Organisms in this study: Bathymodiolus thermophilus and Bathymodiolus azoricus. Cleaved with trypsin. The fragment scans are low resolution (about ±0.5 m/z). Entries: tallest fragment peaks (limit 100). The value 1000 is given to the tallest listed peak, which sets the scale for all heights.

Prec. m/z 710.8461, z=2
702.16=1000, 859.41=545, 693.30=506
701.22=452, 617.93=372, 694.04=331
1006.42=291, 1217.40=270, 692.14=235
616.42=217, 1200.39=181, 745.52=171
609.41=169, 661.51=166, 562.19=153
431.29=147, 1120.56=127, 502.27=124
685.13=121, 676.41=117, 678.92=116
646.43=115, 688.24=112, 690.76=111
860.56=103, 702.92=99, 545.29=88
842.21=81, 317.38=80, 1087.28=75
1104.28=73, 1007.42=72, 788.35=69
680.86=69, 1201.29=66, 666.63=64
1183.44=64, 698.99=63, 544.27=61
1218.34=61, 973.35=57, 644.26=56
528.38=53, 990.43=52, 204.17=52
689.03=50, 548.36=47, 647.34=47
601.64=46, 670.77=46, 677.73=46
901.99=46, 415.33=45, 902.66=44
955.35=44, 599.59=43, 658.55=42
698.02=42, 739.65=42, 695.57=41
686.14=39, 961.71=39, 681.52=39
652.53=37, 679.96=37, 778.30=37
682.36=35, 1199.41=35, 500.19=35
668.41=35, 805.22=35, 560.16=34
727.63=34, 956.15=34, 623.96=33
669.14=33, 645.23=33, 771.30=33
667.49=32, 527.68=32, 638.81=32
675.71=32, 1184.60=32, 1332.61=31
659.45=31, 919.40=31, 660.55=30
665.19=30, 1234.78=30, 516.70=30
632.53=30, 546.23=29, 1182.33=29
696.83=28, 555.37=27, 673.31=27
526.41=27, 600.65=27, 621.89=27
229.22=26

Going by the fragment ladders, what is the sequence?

The precursor has m/z 710.8461 and charge 2+, which gives a neutral mass of 1419.678 Da.

The y series goes from the C-terminus, and its starting value is water plus a proton (19.018):
y2 204.17: +185.15 = a mass that would fit A + N, or G + K/Q
y3 317.38: +113.21 = L/I
y4 431.29: +113.91 = N
y5 502.27: +70.98 = A
y6 616.42: +114.15 = N
y7 745.52: +129.10 = E
y8 859.41: +113.89 = N
y9 1006.42: +147.01 = F
y10 1120.56: +114.14 = N
Interval from the last y ion to the full peptide (MH+): 300.12 = a mass that would fit H + Y, or N + W

The b-ion series, read from the N-terminus, with a start of 1.007 (one proton):
b ion 415.33: +414.32 = an unresolved gap
b ion 562.19: +146.86 = F
b ion 676.41: +114.22 = N
b ion 805.22: +128.81 = E
b ion 919.40: +114.18 = N
b ion 990.43: +71.03 = A
b ion 1217.40: +226.97 = a mass that would fit A + R, or K/Q + V, or L/I + N
The gap from the last b ion to the whole peptide (MH+, less water) is 185.27, which corresponds to a mass that would fit A + N, or G + K/Q

Putting the steps together: [300.12 Da]NFNENANL[185.15 Da]. This is not a full sequence. Each L may be isoleucine.

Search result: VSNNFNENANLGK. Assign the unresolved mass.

300.12: VSN, 300.143 by calculation
185.15: GK, 185.116 by calculation
Peptide mass: 1419.674 Da (calculated).

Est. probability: 99%
Labelled peaks:
- 702.16: parent-H2O++
- 859.41: y8
- 617.93: y11++
- 1006.42: y9
- 1217.40: b11
- 616.42: y6
- 1200.39: b11-NH3
- 745.52: y7
- 661.51: y12++
- 562.19: b5
- 431.29: y4
- 1120.56: y10
- 502.27: y5
- 676.41: b6
- 860.56: y8 isotope
- 545.29: b5-NH3
- 317.38: y3
- 1007.42: y9 isotope
- 788.35: b7-NH3
- 1201.29: b11-NH3 isotope
- 544.27: b5-H2O
- 1218.34: b11 isotope
- 973.35: b9-NH3
- 990.43: b9
- 204.17: y2
- 415.33: b4
- 805.22: b7
- 919.40: b8
- 546.23: b5-NH3 isotope